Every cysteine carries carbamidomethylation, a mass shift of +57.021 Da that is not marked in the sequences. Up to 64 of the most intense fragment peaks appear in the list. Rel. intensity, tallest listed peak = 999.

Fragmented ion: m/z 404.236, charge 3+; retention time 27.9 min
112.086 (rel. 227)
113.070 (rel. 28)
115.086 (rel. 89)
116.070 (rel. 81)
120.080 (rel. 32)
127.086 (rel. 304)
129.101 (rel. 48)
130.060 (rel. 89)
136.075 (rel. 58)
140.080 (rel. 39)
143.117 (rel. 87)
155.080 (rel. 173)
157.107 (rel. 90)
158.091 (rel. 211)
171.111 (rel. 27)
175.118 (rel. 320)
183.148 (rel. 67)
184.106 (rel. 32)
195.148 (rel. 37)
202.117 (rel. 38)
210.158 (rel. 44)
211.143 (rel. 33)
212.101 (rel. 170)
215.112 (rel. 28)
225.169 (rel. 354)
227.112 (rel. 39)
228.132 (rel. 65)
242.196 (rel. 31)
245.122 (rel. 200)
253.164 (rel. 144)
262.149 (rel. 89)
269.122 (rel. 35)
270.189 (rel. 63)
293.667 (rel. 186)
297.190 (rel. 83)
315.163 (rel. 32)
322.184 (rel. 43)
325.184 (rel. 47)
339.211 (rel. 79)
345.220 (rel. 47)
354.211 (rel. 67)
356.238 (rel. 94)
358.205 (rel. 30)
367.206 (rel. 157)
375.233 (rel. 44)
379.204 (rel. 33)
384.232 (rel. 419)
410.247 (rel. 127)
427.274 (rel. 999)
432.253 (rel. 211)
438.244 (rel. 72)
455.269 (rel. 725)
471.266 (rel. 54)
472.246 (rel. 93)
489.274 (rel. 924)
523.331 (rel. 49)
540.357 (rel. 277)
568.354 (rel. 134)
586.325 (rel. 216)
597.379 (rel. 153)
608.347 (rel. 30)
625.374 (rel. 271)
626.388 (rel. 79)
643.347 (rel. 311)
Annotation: 112.086 immonium R-NH3; 127.086 b2-NH3 2+; 143.117 internal LG-CO; 155.080 internal GP; 157.107 y1-H2O; 158.091 y1-NH3; 171.111 internal LG; 175.118 y1; 184.106 b3-NH3 2+; 212.101 internal GPG; 228.132 internal LN; 242.196 a2; 245.122 y2-NH3; 253.164 b2-NH3; 262.149 y2; 269.122 internal GPGG; 270.189 b2; 293.667 y6 2+; 315.163 internal GGLS; 325.184 internal LGPG; 356.238 a3; 358.205 y3-NH3; 367.206 b3-NH3; 375.233 y3; 384.232 b3; 427.274 a4; 432.253 y4; 438.244 b4-NH3; 455.269 b4; 472.246 y5-NH3; 489.274 y5; 540.357 a5; 568.354 b5; 586.325 y6; 597.379 a6; 608.347 b6-NH3; 625.374 b6; 643.347 y7
Likeliest peptide: RLNALGPGGLSR, 0.99
Modifications: none
Calculated monoisotopic mass: 1209.6942 Da
Matched intensity: 81%
Protein: DNA-directed RNA polymerase subunit beta (rpoB, Q9L0L0)
Protein's organism: Streptomyces coelicolor
Neutral mass: 1209.686 Da
Residues whose order the peaks leave open: R1-L2

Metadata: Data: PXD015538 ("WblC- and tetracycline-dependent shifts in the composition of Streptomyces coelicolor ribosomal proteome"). This sample is of Streptomyces coelicolor A3(2) origin. Conditions of this sample: strain: A3(2); material: 70S ribosome fraction; genotype: wild type; treatment: untreated. Digestion of the proteins employed trypsin. Data were collected with HCD fragmentation on Q Exactive.